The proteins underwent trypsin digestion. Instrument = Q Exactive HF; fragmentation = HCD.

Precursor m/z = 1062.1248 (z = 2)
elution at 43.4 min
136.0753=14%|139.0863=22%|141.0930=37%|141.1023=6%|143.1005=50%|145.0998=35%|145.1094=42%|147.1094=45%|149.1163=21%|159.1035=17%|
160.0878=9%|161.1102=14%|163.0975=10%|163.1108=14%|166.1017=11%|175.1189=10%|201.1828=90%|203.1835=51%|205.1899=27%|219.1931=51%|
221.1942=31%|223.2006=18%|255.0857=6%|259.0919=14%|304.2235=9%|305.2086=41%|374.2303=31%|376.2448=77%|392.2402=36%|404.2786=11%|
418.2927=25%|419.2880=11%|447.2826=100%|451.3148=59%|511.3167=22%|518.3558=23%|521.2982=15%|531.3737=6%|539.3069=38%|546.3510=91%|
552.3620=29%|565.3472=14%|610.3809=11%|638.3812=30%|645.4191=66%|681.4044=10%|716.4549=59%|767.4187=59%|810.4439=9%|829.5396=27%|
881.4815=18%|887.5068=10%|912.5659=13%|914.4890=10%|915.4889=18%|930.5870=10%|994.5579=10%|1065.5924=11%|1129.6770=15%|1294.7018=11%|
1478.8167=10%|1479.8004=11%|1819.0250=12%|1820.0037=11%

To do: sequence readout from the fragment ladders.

With a charge of 2+, the precursor at m/z 1062.1248 amounts to 2122.235 Da as a neutral molecule.

y series (read from the C-terminus; start 19.018, water plus a proton):
y1 451.3148: +432.2970 = K(+304.21)
y2 552.3620: +101.0472 = T
y3 681.4044: +129.0424 = E
y4 810.4439: +129.0395 = E
y5 881.4815: +71.0376 = A
y6 994.5579: +113.0764 = L/I
y7 1065.5924: +71.0345 = A
y9 1294.7018: +229.1094 = possibly Q + T (order not shown)
y11 1478.8167: +184.1149 = possibly A + L/I (order not shown)
Mass difference, last y ion to MH+: 644.43 = unidentified residues

b series | from N-terminus | start H+ (1.007):
b1 376.2448: +375.2375 = A with the terminal +304.21
b2 447.2826: +71.0378 = A
b3 546.3510: +99.0684 = V
b4 645.4191: +99.0681 = V
b5 716.4549: +71.0358 = A
b6 829.5396: +113.0847 = L/I
b7 930.5870: +101.0474 = T
b9 1129.6770: +199.0900 = possibly A + Q (order not shown)

Joining the ladders at b 930.5870 and y 1065.5924: 128.07 = Q

[+304.2054]-AAVVALTQAIAEETK[+304.2054] is the matched peptide, and its calculated mass is 2122.246 Da. The mass differences alone cannot distinguish L from I.

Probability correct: 0.99
Fragment annotation: 305.2086 (cleaved tag), 376.2448 (b1), 419.2880 (a2), 447.2826 (b2), 451.3148 (y1), 518.3558 (a3), 546.3510 (b3), 552.3620 (y2), 645.4191 (b4), 681.4044 (y3), 716.4549 (b5), 810.4439 (y4), 829.5396 (b6), 881.4815 (y5), 912.5659 (b7-H2O), 930.5870 (b7), 994.5579 (y6), 1065.5924 (y7), 1129.6770 (b9), 1294.7018 (y9), 1478.8167 (y11)